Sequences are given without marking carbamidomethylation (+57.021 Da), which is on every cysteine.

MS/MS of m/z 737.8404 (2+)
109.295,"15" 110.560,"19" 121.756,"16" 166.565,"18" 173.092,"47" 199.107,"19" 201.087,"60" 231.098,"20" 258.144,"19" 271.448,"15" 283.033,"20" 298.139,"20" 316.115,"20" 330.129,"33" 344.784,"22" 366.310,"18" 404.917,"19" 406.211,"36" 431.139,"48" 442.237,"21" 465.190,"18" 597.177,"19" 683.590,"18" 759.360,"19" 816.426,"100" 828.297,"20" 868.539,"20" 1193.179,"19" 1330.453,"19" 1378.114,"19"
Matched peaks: 406.211 = y3 | 816.426 = y7 | 201.087 = b2 | 316.115 = b3 | 431.139 = b4 | 258.144 = y2-NH3 | 173.092 = a2 | 298.139 = int. PEA | 330.129 = int. DDV
Ranking: {"AEDDVEPEAIMQK": "90%"}
Modifications: none
Formula: C61H99N15O25S
Monoisotopic mass: 1473.6657 Da
Error: +0.4 ppm
Cleavages seen: 5 of 12
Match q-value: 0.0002
Source protein: Drebrin-like b (DBNL, A0A671YCF7)
Protein's organism: Sparus aurata
Residues whose order the peaks leave open: A1-E2, V5-E6, P7-I10, M11-K13

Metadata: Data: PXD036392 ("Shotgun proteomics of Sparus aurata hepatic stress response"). The material is from Sparus aurata. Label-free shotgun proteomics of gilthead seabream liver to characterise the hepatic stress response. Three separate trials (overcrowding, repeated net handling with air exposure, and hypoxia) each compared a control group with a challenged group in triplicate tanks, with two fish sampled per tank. Digested with trypsin. For these measurements the instrument was Q Exactive.